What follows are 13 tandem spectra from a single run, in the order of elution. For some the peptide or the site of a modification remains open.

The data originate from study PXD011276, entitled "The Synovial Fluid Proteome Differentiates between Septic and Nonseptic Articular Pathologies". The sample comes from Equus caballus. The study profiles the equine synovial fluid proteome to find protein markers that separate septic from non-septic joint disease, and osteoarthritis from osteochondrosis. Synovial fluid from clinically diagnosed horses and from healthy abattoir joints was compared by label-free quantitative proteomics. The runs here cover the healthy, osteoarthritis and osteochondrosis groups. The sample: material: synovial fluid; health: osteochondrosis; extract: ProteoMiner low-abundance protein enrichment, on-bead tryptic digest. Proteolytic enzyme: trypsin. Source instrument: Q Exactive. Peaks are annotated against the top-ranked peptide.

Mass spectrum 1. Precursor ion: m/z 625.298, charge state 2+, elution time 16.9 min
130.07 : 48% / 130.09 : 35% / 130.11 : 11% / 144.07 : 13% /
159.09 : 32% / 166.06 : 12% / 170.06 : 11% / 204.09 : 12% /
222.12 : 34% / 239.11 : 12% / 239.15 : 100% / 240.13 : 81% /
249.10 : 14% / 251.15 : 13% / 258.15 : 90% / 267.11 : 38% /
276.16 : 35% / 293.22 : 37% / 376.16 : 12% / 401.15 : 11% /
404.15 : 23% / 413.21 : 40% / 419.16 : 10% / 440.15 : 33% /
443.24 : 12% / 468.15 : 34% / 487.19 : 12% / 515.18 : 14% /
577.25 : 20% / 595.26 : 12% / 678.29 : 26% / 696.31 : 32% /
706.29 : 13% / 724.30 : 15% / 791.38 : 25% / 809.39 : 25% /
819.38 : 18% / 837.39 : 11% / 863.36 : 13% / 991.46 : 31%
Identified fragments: 276.16: y2 | 413.21: y3 | 443.24: b3 | 724.30: b5 | 837.39: b6 | 130.09: y1-NH3 | 258.15: y2-H2O | 239.15: b2-H2O | 240.13: b2-NH3 | 706.29: b5-H2O | 819.38: b6-H2O | 696.31: a5 | 809.39: a6 | 239.11: internal HE-CO | 249.10: internal HE-H2O | 251.15: internal LH | 267.11: internal HE | 404.15: internal E[+23.9581]LH | 468.15: internal WQE[+23.9581] | 159.09: immonium W
What it could be:
* QKWQELHEK, carrying an aluminium ion in place of three protons (+23.958 Da) at an undetermined site: 0.90
Source protein: Apolipoprotein A-I (APOA1, A0A9L0RR06)
Taxon: Equus caballus

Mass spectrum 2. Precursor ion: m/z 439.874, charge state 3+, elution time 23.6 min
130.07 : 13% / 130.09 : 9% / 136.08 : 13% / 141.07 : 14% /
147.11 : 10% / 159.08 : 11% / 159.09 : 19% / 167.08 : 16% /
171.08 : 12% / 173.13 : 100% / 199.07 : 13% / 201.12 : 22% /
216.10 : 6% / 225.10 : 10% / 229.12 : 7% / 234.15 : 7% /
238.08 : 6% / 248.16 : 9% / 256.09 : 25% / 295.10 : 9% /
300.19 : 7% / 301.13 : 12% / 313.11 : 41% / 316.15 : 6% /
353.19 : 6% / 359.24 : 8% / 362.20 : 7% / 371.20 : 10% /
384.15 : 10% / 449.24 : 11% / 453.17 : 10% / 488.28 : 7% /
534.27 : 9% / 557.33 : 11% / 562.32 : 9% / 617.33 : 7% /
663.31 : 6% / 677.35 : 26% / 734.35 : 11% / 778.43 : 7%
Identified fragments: 147.11: y1 | 234.15: y2 | 371.20: y3 | 534.27: y4 | 663.31: y5 | 734.35: y6 | 199.07: b2 | 256.09: b3 | 313.11: b4 | 384.15: b5 | 130.09: y1-NH3 | 353.19: y3-H2O | 238.08: b3-H2O | 295.10: b4-H2O | 453.17: b6-H2O | 171.08: a2 | 216.10: internal GAS | 136.08: immonium Y
What it could be:
* [+26.0157]-DGGGASLAEYHSK: 0.90
Calculated mass: 1316.5997 Da
Source protein: Apolipoprotein A-I (APOA1, A0A9L0RR06)
Taxon: Equus caballus

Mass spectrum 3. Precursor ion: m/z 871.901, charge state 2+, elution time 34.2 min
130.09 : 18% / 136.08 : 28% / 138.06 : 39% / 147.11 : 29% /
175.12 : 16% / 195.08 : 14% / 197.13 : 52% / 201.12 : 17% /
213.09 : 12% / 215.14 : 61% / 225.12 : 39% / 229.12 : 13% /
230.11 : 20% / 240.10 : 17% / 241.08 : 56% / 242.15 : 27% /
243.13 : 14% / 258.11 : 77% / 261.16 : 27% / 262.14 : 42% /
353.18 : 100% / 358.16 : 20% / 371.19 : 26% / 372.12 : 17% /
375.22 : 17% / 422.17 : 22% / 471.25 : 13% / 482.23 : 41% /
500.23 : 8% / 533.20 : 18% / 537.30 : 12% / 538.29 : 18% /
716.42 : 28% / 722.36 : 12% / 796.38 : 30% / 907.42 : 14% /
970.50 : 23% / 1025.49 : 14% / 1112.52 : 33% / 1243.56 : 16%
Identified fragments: 147.11: y1 | 262.14: y2 | 375.22: y3 | 538.29: y4 | 796.38: y7 | 1025.49: y9 | 1112.52: y10 | 1243.56: y11 | 243.13: b2 | 371.19: b3 | 500.23: b4 | 130.09: y1-NH3 | 907.42: y8-NH3 | 225.12: b2-H2O | 353.18: b3-H2O | 482.23: b4-H2O | 215.14: a2 | 201.12: internal IN[+0.9840]-CO | 229.12: internal IN[+0.9840] | 230.11: internal TQ | 240.10: internal QE-H2O | 242.15: internal LQ | 258.11: internal QE | 422.17: internal GSNY | 136.08: immonium Y
What it could be:
* ELQEMSTQGSNYIN[+0.9840]K: 0.95
Calculated mass: 1741.7829 Da
Source protein: Clusterin (CLU, Q29482)
Taxon: Equus caballus

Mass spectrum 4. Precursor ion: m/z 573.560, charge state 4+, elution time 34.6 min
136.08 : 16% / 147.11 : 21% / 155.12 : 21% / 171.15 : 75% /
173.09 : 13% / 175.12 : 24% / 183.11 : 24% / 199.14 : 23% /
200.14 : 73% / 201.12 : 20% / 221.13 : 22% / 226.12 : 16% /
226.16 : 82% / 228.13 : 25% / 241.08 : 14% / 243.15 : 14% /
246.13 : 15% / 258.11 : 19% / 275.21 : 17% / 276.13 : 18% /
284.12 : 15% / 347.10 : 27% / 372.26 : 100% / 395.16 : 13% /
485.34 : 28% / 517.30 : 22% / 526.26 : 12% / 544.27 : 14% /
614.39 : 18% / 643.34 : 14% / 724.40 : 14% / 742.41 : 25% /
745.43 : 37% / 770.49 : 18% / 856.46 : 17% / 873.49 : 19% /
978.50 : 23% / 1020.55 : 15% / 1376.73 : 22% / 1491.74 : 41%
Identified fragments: 147.11: y1 | 275.21: y2 | 372.26: y3 | 485.34: y4 | 614.39: y5 | 745.43: y6 | 873.49: y7 | 1020.55: y8 | 199.14: b2 | 742.41: b7 | 856.46: y7-NH3 | 724.40: b7-H2O | 171.15: a2
What it could be:
* VVNKAETVQEATFQMELPKK as its M+1 isotope: 0.99
Calculated mass: 2289.2039 Da
Source protein: Inter-alpha-trypsin inhibitor heavy chain 4 (ITIH4, A0A3Q2H3F6)
Taxon: Equus caballus

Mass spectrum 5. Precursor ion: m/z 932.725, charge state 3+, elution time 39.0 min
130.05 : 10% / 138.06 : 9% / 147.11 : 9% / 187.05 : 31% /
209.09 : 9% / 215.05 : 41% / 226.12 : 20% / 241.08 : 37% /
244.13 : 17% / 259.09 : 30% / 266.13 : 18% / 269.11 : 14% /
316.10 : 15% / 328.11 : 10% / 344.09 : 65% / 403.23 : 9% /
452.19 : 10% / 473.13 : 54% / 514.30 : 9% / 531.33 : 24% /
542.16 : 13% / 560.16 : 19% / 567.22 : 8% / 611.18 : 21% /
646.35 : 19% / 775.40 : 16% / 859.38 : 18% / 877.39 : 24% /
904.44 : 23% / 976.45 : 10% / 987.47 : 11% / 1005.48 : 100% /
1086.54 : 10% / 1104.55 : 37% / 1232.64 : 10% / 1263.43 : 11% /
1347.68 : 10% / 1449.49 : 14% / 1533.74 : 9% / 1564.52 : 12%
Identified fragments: 147.11: y1 | 531.33: y4 | 646.35: y5 | 775.40: y6 | 904.44: y7 | 1005.48: y8 | 1104.55: y9 | 1232.64: y10 | 1347.68: y11 | 1533.74: y13 | 215.05: b2 | 344.09: b3 | 473.13: b4 | 560.16: b5 | 1263.43: b10 | 1449.49: b12 | 1564.52: b13 | 244.13: y2-H2O | 514.30: y4-NH3 | 987.47: y8-H2O | 1086.54: y9-H2O | 542.16: b5-H2O | 187.05: a2 | 316.10: a3 | 241.08: internal EE-H2O | 259.09: internal EE | 266.13: internal HQ | 269.11: internal MH | 452.19: internal HQAD
What it could be:
* C[+39.9949]AEESC[+57.0215]FMHQADDKVTEEDRLDK: 0.75

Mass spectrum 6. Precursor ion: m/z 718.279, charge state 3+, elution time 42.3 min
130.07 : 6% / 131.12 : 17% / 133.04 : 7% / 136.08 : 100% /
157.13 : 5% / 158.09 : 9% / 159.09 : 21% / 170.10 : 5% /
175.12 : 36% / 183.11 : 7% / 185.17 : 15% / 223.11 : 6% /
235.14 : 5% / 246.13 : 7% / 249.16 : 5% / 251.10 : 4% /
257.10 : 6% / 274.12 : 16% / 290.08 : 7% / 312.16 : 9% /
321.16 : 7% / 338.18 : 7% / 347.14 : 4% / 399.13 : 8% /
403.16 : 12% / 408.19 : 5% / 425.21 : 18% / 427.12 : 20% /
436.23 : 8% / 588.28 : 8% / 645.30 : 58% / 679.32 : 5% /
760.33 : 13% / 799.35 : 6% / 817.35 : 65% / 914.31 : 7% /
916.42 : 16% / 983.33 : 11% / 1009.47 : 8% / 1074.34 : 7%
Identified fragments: 175.12: y1 | 338.18: y2 | 425.21: y3 | 588.28: y4 | 645.30: y5 | 760.33: y6 | 817.35: y7 | 916.42: y8 | 274.12: b2 | 427.12: b3 | 914.31: b8 | 1074.34: b9 | 158.09: y1-NH3 | 321.16: y2-NH3 | 408.19: y3-NH3 | 246.13: a2 | 399.13: a3 | 223.11: internal YS-CO | 251.10: internal YS | 133.04: immonium C(cam) | 136.08: immonium Y
What it could be:
* LC[+57.0215]EIGSDDC[+57.0215]YVGDGYSYR, carrying an aluminium ion in place of three protons (+23.958 Da) at an undetermined site: 0.90
Source protein: Factor VII-activating protease (HABP2, A0A5F5PJC3)
Taxon: Equus caballus

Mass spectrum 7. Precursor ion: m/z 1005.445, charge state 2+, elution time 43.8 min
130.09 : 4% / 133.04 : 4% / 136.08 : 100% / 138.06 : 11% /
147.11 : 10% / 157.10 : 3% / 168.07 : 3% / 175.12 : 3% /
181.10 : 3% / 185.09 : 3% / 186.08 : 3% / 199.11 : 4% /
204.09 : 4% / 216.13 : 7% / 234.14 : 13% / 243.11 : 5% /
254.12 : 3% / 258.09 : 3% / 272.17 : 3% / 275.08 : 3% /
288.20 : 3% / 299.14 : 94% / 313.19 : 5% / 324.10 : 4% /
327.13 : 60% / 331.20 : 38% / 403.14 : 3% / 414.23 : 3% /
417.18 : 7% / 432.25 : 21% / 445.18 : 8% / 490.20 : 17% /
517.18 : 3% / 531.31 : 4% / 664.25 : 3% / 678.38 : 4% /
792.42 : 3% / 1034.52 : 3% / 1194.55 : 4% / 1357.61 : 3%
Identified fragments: 147.11: y1 | 234.14: y2 | 331.20: y3 | 432.25: y4 | 531.31: y5 | 678.38: y6 | 792.42: y7 | 1034.52: y9 | 1194.55: y10 | 1357.61: y11 | 327.13: b2 | 490.20: b3 | 130.09: y1-NH3 | 216.13: y2-H2O | 313.19: y3-H2O | 414.23: y4-H2O | 299.14: a2 | 157.10: internal PS-CO | 181.10: internal TP-H2O | 185.09: internal PS | 199.11: internal TP | 243.11: internal NQ | 275.08: internal C[+57.0215]N | 324.10: internal YC[+57.0215] | 403.14: internal C[+57.0215]NQ | 517.18: internal C[+57.0215]NQN | 133.04: immonium C(cam) | 136.08: immonium Y
What it could be:
* YYYYYC[+57.0215]NQNFVTPSK: 0.75

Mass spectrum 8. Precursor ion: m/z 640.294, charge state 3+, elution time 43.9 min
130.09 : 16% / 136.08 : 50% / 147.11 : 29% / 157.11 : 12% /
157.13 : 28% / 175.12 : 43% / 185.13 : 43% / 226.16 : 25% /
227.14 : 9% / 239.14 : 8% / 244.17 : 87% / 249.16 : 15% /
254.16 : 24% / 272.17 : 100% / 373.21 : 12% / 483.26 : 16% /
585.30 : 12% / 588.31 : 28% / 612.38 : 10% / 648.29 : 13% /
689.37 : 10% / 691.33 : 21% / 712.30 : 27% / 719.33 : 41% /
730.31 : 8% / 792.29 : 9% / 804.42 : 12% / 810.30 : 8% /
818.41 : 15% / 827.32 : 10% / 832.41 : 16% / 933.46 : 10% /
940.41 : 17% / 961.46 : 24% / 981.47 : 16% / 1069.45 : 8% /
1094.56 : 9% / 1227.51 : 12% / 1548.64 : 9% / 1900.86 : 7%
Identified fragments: 147.11: y1 | 244.17: y2 | 730.31: y6 | 254.16: b2 | 648.29: b5 | 719.33: b6 | 832.41: b7 | 961.46: b8 | 130.09: y1-NH3 | 226.16: y2-H2O | 227.14: y2-NH3 | 712.30: y6-H2O | 827.32: y7-H2O | 940.41: y8-H2O | 1069.45: y9-H2O | 691.33: a6 | 804.42: a7 | 933.46: a8 | 157.13: internal AL-CO | 185.13: internal AL | 136.08: immonium Y
What it could be:
* RPC[+57.0215]FSALELDEGYVPK with a calcium ion in place of two protons (+37.947 Da) (unlocalised): 0.90
Source protein: Albumin (ALB, P35747)
Taxon: Equus caballus

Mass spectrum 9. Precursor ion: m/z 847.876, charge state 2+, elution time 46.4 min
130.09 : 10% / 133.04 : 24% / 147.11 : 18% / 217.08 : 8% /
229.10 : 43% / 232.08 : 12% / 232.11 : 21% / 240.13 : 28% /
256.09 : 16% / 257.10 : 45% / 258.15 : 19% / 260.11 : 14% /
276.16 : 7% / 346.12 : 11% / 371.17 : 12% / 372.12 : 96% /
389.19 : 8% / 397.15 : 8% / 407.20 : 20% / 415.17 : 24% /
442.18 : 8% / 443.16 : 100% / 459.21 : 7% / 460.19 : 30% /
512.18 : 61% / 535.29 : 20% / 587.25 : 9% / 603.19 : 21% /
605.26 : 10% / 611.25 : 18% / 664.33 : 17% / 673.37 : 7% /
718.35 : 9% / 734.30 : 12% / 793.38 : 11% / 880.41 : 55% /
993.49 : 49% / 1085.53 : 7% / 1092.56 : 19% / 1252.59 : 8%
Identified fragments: 147.11: y1 | 276.16: y2 | 407.20: y3 | 535.29: y4 | 664.33: y5 | 793.38: y6 | 880.41: y7 | 993.49: y8 | 1092.56: y9 | 1252.59: y10 | 257.10: b2 | 372.12: b3 | 443.16: b4 | 603.19: b5 | 130.09: y1-NH3 | 258.15: y2-H2O | 389.19: y3-H2O | 229.10: a2 | 415.17: a4 | 217.08: internal SE | 232.08: internal AC[+57.0215] | 232.11: internal C[+57.0215]V-CO | 260.11: internal C[+57.0215]V | 346.12: internal SEE | 459.21: internal ISEE | 460.19: internal LDAC[+57.0215] | 133.04: immonium C(cam)
What it could be:
* C[+39.9949]LDAC[+57.0215]VISEEKMEK: 0.75

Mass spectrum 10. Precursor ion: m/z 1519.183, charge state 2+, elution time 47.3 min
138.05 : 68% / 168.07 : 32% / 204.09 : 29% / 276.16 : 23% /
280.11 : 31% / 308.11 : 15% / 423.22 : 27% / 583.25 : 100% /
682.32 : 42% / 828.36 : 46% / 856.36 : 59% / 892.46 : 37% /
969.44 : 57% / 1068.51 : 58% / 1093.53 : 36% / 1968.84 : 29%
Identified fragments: 276.16: y2 | 423.22: y3 | 583.25: y4 | 682.32: y5 | 892.46: y7 | 1093.53: y10 | 1968.84: y19 | 856.36: b8 | 969.44: b9 | 1068.51: b10 | 828.36: a8 | 280.11: internal C[+57.0215]F-CO | 308.11: internal C[+57.0215]F
What it could be:
* STELC[+57.0215]AGHLVGGVDSC[+57.0215]QGDSGGPLVC[+57.0215]FEK as its M+1 isotope: 0.90
Calculated mass: 3035.3423 Da
Source protein: Plasminogen (PLG, P80010)
Taxon: Equus caballus

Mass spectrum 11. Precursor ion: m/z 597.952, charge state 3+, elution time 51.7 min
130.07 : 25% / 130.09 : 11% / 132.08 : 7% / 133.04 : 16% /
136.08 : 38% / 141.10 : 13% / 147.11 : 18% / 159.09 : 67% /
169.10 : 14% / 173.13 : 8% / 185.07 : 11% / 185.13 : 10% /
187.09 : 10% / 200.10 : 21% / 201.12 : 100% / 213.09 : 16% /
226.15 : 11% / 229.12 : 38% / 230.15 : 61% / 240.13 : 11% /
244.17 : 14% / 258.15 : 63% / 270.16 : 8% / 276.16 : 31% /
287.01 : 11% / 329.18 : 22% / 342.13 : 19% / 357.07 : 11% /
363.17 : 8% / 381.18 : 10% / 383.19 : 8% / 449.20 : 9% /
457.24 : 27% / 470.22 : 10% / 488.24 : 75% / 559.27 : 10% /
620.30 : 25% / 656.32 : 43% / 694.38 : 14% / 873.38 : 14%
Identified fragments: 147.11: y1 | 276.16: y2 | 488.24: y4 | 559.27: y5 | 656.32: y6 | 873.38: y8 | 258.15: b2 | 329.18: b3 | 457.24: b4 | 620.30: b5 | 130.09: y1-NH3 | 187.09: y3-H2O++ | 470.22: y4-H2O | 240.13: b2-H2O | 230.15: a2 | 141.10: internal PA-CO | 169.10: internal PA | 185.13: internal IA | 200.10: internal AQ | 213.09: internal PD | 342.13: internal PDE | 363.17: internal AQY | 381.18: internal PAPD | 133.04: immonium C(cam) | 136.08: immonium Y | 159.09: immonium W
What it could be:
* [+57.0215]-SIAQYWLGC[+57.0215]PAPDEK: 0.75

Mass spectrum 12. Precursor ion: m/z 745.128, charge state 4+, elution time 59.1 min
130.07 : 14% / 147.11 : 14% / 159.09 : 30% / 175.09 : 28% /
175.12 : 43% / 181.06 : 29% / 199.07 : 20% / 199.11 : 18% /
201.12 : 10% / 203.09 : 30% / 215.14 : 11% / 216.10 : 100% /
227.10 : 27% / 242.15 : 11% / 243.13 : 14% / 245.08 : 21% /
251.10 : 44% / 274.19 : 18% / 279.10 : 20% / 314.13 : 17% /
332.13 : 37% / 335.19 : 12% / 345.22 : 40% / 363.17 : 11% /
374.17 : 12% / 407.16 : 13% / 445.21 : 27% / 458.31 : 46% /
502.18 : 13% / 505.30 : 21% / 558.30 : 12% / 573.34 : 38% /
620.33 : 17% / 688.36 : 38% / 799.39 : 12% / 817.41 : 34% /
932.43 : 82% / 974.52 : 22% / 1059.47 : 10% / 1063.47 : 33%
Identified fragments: 147.11: y1 | 335.19: y3 | 505.30: y5 | 620.33: y6 | 974.52: y9 | 216.10: b2 | 363.17: b3 | 159.09: y3-H2O++ | 199.07: b2-NH3 | 314.13: internal PES | 374.17: internal FPE
What it could be:
* SQFPESWLWTIEELKEPEKN[+0.9840]GISTK: 0.90
Calculated mass: 2976.4757 Da
Source protein: Complement C3 (C3, A0A9L0RG95)
Taxon: Equus caballus

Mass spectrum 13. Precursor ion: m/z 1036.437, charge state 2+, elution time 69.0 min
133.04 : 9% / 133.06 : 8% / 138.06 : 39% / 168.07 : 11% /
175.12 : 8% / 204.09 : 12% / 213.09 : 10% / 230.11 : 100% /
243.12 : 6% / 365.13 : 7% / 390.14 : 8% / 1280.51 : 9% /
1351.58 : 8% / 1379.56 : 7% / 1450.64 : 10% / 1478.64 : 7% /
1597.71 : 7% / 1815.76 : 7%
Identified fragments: 133.06: y1 | 230.11: y2 | 390.14: y3 | 1280.51: b11 | 1379.56: b12 | 1478.64: b13 | 213.09: y2-NH3 | 133.04: a1 | 1351.58: a12 | 1450.64: a13 | 365.13: internal FGC[+57.0215]
What it could be:
* C[+57.0215]RDLGSFSEN[-17.0265]MVVFGC[+57.0215]PN: 0.35